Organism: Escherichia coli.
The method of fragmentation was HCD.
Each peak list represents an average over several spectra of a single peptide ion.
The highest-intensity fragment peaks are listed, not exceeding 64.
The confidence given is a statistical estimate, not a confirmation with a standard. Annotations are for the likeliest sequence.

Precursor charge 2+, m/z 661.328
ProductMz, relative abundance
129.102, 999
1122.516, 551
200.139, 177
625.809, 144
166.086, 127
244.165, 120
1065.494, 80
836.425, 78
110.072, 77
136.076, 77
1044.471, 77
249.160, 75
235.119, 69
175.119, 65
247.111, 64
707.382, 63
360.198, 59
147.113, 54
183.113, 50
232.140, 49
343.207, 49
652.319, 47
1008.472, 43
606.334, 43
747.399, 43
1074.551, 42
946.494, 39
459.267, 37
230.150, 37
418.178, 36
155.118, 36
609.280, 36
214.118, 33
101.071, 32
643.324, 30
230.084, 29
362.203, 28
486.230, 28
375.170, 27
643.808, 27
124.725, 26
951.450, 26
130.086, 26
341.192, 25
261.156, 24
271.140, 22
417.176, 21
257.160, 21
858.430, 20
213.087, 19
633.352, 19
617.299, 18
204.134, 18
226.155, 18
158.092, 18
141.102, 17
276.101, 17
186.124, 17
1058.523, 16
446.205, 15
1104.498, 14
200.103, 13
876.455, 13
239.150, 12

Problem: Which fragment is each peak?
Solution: 175.119: y1 +R, 232.140: y2 +G, 360.198: y3 +Q, 459.267: y4 +V, 606.334: y5 +F, 707.382: y6 +T, 836.425: y7 +E, 951.450: y8 +D, 1008.472: y9 +G, 1065.494: y10 +G, 1122.516: y11 +G, 625.809: y12²⁺ +K, 200.139: b2 +AK, 257.160: b3 +G, 486.230: b6 +GGD, 158.092: y1-NH3, 1104.498: y11-H2O, 617.299: y12-NH3²⁺, 183.113: b2-NH3, 239.150: b3-H2O, 652.319: precursor-H2O²⁺, 101.071: immonium Q

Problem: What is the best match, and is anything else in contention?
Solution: AKGGGDETFVQGR
Confidence in the match: 0.99

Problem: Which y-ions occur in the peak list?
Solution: y1, y2, y3, y4, y5, y6, y7, y8, y9, y10, y11 and y12.

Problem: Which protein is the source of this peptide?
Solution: Probable transcriptional regulatory protein YeeN (yeeN, P0A8A2), residues 71 to 83.